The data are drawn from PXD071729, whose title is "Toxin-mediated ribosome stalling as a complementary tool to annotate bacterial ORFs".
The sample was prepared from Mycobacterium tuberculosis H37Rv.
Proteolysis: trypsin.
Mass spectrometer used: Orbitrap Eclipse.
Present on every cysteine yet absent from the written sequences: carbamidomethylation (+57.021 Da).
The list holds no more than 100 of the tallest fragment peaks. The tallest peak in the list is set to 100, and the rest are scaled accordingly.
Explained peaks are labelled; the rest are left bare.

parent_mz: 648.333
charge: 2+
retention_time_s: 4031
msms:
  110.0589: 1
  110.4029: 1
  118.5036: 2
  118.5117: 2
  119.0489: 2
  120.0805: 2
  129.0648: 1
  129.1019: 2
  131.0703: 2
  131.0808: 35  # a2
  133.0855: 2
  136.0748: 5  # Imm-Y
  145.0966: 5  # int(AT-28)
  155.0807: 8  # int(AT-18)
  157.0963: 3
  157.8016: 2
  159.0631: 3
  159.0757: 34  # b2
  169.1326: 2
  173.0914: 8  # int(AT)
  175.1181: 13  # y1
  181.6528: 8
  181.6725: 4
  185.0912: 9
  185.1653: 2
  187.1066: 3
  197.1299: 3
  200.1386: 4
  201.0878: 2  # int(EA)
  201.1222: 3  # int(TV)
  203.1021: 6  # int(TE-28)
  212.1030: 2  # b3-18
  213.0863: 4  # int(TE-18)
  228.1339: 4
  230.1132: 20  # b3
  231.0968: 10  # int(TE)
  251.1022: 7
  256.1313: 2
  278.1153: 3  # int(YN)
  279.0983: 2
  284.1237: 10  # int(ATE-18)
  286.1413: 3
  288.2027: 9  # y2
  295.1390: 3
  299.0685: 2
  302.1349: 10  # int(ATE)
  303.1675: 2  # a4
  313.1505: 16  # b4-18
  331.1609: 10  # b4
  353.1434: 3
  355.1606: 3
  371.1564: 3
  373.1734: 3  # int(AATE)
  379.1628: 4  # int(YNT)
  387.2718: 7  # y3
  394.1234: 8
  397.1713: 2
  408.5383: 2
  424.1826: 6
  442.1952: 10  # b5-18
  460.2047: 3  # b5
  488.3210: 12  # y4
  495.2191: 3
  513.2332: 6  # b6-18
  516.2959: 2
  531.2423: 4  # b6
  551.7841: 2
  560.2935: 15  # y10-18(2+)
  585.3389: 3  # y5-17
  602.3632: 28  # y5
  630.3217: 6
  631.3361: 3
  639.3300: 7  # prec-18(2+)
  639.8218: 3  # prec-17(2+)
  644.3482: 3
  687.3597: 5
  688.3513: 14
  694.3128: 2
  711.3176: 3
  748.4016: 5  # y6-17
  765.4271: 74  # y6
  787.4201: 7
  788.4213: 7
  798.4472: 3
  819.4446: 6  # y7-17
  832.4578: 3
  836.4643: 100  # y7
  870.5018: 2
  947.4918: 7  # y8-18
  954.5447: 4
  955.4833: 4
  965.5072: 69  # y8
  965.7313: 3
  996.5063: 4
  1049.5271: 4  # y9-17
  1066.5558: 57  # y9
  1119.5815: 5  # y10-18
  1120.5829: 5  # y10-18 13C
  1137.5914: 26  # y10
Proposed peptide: SAATEAYNTVLR - secure
Monoisotopic mass: 1294.6517 Da
Intensity explained: 78%
Backbone bonds with an ion: 10 of 11
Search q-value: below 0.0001
Species: Mycobacterium tuberculosis
Measured neutral mass: 1294.651 Da
Order not fixed by the main ion series: S1-A2